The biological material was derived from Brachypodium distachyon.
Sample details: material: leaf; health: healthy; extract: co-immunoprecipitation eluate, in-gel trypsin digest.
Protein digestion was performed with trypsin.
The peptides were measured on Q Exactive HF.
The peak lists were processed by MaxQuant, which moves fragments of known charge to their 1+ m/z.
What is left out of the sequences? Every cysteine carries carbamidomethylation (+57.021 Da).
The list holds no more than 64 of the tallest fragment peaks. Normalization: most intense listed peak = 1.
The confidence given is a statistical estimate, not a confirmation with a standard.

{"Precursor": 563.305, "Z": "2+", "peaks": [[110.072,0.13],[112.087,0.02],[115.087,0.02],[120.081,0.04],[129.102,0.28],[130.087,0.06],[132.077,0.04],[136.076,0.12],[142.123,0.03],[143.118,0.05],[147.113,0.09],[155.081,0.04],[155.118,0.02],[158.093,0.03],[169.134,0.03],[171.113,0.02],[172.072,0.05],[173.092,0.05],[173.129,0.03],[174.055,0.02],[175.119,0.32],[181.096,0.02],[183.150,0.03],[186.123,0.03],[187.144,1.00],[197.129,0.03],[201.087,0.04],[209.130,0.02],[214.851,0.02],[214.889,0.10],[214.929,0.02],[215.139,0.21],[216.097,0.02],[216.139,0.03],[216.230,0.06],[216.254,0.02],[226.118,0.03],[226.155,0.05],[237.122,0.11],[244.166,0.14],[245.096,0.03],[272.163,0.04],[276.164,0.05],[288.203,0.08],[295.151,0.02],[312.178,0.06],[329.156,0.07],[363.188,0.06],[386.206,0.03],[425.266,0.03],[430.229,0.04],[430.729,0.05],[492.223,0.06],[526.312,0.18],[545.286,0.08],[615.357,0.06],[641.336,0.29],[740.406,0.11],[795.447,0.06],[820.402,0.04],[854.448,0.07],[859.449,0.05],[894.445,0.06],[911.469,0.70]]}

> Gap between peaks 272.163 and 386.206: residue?
A residue mass of 114.043, that of asparagine (N), matches the observed gap of 114.043.

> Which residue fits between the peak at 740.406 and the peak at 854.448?
Taking the difference yields 114.042, in agreement with asparagine (N), residue mass 114.043.

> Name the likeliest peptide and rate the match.
TLGNVDTLHR - very strong

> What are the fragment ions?
ion	m/z
Imm-H	110.072
Imm-R-17	112.087
LG-28 internal	143.118
y1-17	158.093
LG internal	171.113
GN internal	172.072
y1	175.119
a2	187.144
b2-18	197.129
b2	215.139
a3	244.166
b3	272.163
y2-17	295.151
y2	312.178
b4	386.206
y3	425.266
y4	526.312
y5	641.336
y6	740.406
y7	854.448
y8-17	894.445
y8	911.469

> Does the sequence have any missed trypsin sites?
Missed cleavages: none.

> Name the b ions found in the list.
b2, b3 and b4.

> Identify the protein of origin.
4a-hydroxytetrahydrobiopterin dehydratase (BRADI_1g78660v3, A0A2K2DVU2), residues 86 to 95.

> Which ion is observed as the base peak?
Assignment for m/z 187.144: a2, i.e. the first 2 residues (TL), charge 1+, minus CO.